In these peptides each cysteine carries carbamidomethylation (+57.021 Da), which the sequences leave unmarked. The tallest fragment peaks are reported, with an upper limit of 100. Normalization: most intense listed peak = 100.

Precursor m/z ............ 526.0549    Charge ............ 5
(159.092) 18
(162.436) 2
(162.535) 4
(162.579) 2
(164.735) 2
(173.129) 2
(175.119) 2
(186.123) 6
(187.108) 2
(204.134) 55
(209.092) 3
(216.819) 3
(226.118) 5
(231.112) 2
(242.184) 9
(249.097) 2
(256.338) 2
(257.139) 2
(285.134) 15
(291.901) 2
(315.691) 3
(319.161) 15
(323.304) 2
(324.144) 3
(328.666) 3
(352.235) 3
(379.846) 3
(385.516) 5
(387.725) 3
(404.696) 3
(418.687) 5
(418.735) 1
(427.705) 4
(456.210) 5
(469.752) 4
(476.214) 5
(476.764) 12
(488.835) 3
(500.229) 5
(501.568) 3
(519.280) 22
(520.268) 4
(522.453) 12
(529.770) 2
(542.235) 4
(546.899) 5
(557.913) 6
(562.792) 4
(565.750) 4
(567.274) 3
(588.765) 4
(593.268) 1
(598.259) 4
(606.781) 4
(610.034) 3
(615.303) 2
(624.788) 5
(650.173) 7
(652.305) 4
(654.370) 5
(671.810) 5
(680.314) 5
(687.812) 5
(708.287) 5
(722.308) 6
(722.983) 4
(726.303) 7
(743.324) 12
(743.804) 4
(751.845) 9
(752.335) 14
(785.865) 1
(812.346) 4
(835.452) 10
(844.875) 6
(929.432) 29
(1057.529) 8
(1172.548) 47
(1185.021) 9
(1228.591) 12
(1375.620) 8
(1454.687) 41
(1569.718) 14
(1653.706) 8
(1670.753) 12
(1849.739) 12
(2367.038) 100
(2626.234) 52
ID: LKQFHFHWGASDDKGSEHTVDGK
Assignment confidence: confident, 99%
Molecular formula: C117H168N34O36; Bond coverage: 12 of 22; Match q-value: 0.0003; Order not fixed by the main ion series: L1-K2, Q3-H5, F6-H7, G9-A10, S11-D12, G15-E17, T19-V20, G22-K23
Annotation: y21-H2O = 2367.04 | y2 = 204.13 | p = 2626.23 | y11 = 1172.55 | b12 = 1454.69 | y9 = 929.43 | y5 = 519.28 | imm. W = 159.09 | y3 = 319.16 | int(FH) = 285.13 | b13 = 1569.72 | y16-H2O = 1670.75 | p-H2O^5 = 522.45 | y15-NH3^2 = 743.32 | y15^2 = 751.85 | b2 = 242.18 | y10 = 1057.53 | y2-H2O = 186.12 | y16^2 = 844.88 | b5 = 654.37 | y9-H2O^2 = 456.21 | y13^2 = 687.81 | b8^2 = 562.79 | y10-H2O^2 = 520.27 | y8-H2O^2 = 427.71 | b7^2 = 469.75 | y15^3 = 501.57 | y6^2 = 328.67 | int(HW) = 324.14 | b3-H2O = 352.24 | int(FH-CO) = 257.14 | y2-NH3 = 187.11

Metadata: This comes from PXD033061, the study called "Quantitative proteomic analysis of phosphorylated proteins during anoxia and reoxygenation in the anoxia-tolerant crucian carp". Sample species: Carassius carassius. Recorded for this sample: material: brain; extract: phosphopeptides (TiO2 enrichment). Digestion: trypsin. Measured on Q Exactive.